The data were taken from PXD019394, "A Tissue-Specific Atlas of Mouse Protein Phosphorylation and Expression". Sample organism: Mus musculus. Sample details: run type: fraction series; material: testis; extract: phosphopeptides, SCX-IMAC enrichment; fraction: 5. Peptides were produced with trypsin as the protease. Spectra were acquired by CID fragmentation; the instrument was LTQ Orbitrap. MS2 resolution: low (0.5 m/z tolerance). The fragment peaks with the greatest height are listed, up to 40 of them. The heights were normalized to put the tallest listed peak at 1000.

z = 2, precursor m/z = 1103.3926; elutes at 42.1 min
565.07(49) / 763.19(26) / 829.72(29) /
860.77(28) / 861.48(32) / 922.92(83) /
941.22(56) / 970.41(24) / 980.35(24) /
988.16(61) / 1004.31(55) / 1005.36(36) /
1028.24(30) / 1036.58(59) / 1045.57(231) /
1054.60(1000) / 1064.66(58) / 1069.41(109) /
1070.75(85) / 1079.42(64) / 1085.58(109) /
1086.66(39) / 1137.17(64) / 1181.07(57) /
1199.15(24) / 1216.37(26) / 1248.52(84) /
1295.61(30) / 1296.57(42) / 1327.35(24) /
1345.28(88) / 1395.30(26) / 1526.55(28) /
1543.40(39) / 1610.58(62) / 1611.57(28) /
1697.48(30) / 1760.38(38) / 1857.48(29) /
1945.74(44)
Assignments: {"565.07": "y5", "1137.17": "y9", "1610.58": "y13", "1697.48": "y14", "922.92": "y15++", "980.35": "y16++", "941.22": "b8", "1069.41": "b9", "1216.37": "b10", "1345.28": "b11", "1857.48": "b15", "763.19": "y7-H3PO4", "1248.52": "y10-NH3", "1296.57": "y11-H3PO4", "1327.35": "b11-H2O", "1543.40": "b13-H3PO4", "1054.60": "precursor-H3PO4++", "1611.57": "y13 isotope"}
Call: MDDFSSEEQFES[Phospho]ESESKD (fair) / MDDFSSEEQFESES[Phospho]ESKD (speculative) / MDDFSSEEQFESESES[Phospho]KD (speculative)
Protein: Disintegrin and metalloproteinase domain-containing protein 2 (Adam2, Q60718)
Neutral mass: 2204.771 Da